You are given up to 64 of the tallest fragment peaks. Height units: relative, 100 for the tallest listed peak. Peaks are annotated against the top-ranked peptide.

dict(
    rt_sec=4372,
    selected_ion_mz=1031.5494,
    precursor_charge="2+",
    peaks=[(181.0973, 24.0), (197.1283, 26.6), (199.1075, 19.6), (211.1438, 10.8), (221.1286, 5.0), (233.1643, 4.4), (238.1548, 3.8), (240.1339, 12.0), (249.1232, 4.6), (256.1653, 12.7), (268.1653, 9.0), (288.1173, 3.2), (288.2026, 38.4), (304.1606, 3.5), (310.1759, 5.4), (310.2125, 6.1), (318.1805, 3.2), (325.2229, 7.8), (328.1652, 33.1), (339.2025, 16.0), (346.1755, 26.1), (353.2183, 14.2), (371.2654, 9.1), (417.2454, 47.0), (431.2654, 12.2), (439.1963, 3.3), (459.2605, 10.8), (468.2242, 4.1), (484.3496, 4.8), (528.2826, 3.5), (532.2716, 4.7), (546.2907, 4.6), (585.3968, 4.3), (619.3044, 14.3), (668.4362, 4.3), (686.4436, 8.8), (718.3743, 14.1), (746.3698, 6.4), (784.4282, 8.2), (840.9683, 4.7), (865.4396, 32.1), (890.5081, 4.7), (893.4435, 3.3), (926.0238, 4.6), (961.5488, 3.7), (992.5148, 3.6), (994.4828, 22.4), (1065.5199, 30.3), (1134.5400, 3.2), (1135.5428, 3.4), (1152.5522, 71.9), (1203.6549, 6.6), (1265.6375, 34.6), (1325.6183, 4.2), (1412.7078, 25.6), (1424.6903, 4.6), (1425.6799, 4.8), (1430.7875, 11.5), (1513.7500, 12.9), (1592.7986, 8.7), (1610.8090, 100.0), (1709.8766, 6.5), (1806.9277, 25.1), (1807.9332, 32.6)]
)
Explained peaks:
181.0973  PT-H2O internal
197.1283  PV internal
199.1075  PT internal
211.1438  IP internal
221.1286  TF-CO internal
238.1548  b3-H2O
249.1232  TF internal
256.1653  b3
288.1173  SAE internal
304.1606  y2
310.2125  IPV internal
325.2229  a4
328.1652  PTF-H2O internal
346.1755  PTF internal
353.2183  b4
417.2454  y3
459.2605  PTFL internal
532.2716  y4
546.2907  PTFLS internal
619.3044  y5
718.3743  y6
865.4396  y7
994.4828  y8
1065.5199  y9
1134.5400  y10-H2O
1135.5428  y10-H2O iso1
1152.5522  y10
1265.6375  y11
1412.7078  y12
1513.7500  y13
1592.7986  y14-H2O
1610.8090  y14
1709.8766  y15
1806.9277  y16
1807.9332  y16 iso1
Leading candidate: AAIPVPTFLSAEFVSDLER
ID confidence: 99%
PTMs: none | Elemental formula: C95H148N22O29 | Explained intensity: 77% | Backbone bonds with an ion: 15 of 18 | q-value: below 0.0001 | Protein's organism: Leishmania mexicana | Neutral mass: 2061.084 Da

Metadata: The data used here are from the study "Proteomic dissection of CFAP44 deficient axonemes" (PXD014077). The sample under study is from Leishmania mexicana MHOM/GT/2001/U1103. Experimental condition: strain: MHOM/GT/2001/U1103 Cas9 T7; material: flagellar skeletons (axonemes) of promastigotes; genotype: parental (Cas9 T7); extract: detergent- and salt-insoluble flagellar skeleton fraction. Protein digestion was performed with trypsin. MS instrument: Q Exactive | fragmentation: HCD.